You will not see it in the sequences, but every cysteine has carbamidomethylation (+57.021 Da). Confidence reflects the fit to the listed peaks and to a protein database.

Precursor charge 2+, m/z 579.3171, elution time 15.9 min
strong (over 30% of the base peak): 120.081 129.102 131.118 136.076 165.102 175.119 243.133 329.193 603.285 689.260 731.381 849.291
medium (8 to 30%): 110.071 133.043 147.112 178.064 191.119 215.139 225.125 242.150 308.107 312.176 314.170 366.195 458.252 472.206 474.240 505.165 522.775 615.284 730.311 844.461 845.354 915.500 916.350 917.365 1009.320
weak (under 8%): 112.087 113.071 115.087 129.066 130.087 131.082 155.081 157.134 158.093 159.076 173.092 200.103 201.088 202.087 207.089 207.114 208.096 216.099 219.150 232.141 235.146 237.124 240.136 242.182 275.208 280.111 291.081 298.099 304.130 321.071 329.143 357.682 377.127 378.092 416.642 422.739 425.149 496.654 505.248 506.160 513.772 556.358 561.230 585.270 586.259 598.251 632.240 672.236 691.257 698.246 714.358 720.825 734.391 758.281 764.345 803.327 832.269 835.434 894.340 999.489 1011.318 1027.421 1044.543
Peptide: LEALKENGGAR
Assignment confidence: secure
Alternative assignments: nothing close
Modifications: none; Elemental formula: C48H84N16O17; Calculated mass: 1156.6200 Da; Intensity explained: 27%; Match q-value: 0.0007; Source protein: Apolipoprotein A-I (APOA1, P02647); Neutral mass: 1156.620 Da; Order not fixed by the main ion series: N7-A10
Annotated peaks: Imm-R-NH3 at 112.09; y1-NH3 at 158.09; y1 at 175.12; a2 at 215.14; b2-H2O at 225.13; b2 at 243.13; b3 at 314.17; y7-NH3^2+ at 357.68; y7^2+ at 366.20; y8^2+ at 422.74; y9^2+ at 458.25; y5 at 474.24; y10-H2O^2+ at 513.77; y10^2+ at 522.78; y6-H2O at 585.27; y6-NH3 at 586.26; y6 at 603.29; y7-NH3 at 714.36; y7 at 731.38; y8 at 844.46; y9 at 915.50; y10 at 1044.54

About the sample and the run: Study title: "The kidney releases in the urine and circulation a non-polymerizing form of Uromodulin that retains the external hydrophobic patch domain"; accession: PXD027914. Species: Homo sapiens. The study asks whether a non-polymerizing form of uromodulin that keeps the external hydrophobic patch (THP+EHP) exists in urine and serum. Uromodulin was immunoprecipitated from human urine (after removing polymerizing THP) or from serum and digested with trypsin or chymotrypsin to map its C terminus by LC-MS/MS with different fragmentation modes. Recorded for this sample: material: urine; method: Orbitrap Exploris 480, FAIMS 3 compensation voltages, 180 min gradient. Digestion of the proteins employed trypsin. Fragmentation technique: HCD.